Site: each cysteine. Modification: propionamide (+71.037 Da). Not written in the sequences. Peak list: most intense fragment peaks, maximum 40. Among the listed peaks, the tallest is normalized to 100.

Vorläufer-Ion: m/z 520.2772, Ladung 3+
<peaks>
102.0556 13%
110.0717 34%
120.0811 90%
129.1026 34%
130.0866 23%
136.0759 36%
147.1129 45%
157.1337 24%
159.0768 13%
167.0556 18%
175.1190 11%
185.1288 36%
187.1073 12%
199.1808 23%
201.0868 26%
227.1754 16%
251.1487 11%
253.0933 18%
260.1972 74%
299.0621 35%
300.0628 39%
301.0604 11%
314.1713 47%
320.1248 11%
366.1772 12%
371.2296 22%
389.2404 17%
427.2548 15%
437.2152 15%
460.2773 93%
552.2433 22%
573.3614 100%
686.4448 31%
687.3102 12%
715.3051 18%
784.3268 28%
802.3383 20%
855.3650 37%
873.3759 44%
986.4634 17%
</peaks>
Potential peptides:
#1 GELHDYSALLAELK | 99%
PTMs: none; Mass error: +3.8 ppm; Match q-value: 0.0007; Precursor neutral mass: 1557.810 Da; Termini: one end was not made by the enzyme; Residues the ladder does not order: G1-H4
Labelled peaks: {"102.0556": "E immonium", "110.0717": "H immonium", "129.1026": "y1-H2O", "130.0866": "y1-NH3", "136.0759": "Y immonium", "147.1129": "y1", "157.1337": "int. AL-CO", "159.0768": "a2", "185.1288": "int. AL", "199.1808": "int. LL-CO", "201.0868": "int. AE", "227.1754": "int. LL", "251.1487": "int. LH", "253.0933": "int. HD", "260.1972": "y2", "314.1713": "int. LAE", "366.1772": "int. LHD", "371.2296": "y3-H2O", "389.2404": "y3", "427.2548": "int. LLAE", "437.2152": "b4", "460.2773": "y4", "552.2433": "b5", "573.3614": "y5", "686.4448": "y6", "687.3102": "a6", "715.3051": "b6", "784.3268": "b7-H2O", "802.3383": "b7", "855.3650": "b8-H2O", "873.3759": "b8", "986.4634": "b9"}

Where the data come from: Enzymatic digestion was performed using trypsin. Instrument: Q Exactive.